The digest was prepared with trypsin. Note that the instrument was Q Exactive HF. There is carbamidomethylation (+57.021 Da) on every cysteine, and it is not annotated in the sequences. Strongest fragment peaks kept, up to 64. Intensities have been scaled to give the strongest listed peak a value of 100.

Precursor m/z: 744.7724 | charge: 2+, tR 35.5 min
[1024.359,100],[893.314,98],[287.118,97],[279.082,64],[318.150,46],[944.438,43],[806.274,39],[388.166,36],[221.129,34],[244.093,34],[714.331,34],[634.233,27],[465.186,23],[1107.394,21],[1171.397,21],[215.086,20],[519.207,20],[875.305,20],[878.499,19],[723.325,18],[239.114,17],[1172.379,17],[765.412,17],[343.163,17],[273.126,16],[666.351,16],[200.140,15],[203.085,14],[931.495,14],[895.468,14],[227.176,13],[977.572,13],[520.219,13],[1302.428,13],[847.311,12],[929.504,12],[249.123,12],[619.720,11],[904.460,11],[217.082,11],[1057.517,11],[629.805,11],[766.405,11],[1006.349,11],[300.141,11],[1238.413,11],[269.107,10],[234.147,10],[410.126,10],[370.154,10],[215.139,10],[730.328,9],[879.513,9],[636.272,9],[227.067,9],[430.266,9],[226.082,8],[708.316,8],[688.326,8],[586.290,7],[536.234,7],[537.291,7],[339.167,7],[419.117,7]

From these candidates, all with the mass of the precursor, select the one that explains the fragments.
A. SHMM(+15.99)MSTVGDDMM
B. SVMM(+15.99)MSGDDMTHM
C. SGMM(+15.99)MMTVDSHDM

B; SVMM(+15.99)MSGDDMTHM. b and y ions with a match: 0 for A, 11 for B and 0 for C.

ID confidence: confident
Explained peaks:
ion	m/z
y9	1024.359
y8	893.314
y2	287.118
int MM(+15.99)	279.082
b3	318.150
y7	806.274
y3	388.166
y5	634.233
b4	465.186
y10-CH4SO	1107.394
y10	1171.397
y4	519.207
y8-H2O	875.305
int TH	239.114
y11	1302.428
y9-H2O	1006.349
b3-H2O	300.141
y2-H2O	269.107
int MM(+15.99)M	410.126
y3-H2O	370.154